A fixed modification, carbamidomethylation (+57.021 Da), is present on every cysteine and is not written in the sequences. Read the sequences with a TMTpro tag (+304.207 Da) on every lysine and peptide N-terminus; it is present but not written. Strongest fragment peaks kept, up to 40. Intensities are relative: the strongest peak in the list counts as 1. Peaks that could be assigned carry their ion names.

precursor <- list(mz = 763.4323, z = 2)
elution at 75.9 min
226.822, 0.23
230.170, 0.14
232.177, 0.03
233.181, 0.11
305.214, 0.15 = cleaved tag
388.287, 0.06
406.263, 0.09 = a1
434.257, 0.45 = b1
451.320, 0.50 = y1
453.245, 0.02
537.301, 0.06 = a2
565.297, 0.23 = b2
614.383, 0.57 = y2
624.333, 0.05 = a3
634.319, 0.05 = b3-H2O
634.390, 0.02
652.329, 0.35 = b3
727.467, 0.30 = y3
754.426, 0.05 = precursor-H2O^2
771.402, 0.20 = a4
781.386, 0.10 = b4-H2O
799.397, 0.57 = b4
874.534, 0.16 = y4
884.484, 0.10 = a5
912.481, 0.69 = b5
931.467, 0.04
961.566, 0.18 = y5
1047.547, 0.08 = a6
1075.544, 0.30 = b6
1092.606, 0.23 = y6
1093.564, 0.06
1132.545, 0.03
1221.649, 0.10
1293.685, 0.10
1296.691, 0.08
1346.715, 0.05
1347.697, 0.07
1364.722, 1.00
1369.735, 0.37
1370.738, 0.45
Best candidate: EMSFLYK 99%
Mods: only the fixed ones
Elemental formula: C59[13C]14H114N10[15N]4O18S
Calculated monoisotopic mass: 1524.8507 Da
Backbone bonds with an ion: 6 of 6
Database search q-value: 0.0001
Protein: Elongation factor P (efp, Q6MKB4)
Protein's organism: Bdellovibrio bacteriovorus
Measured neutral mass: 1524.850 Da
Residues the ladder does not order: none

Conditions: The specimen is from Bdellovibrio bacteriovorus HD100. Conditions of this sample: strain: HD100 and K-12 MG1655; material: cell pellet; genotype: wild type; medium: Ca/HEPES buffer. Protein cleavage by trypsin. For these measurements the instrument was Orbitrap Fusion Lumos.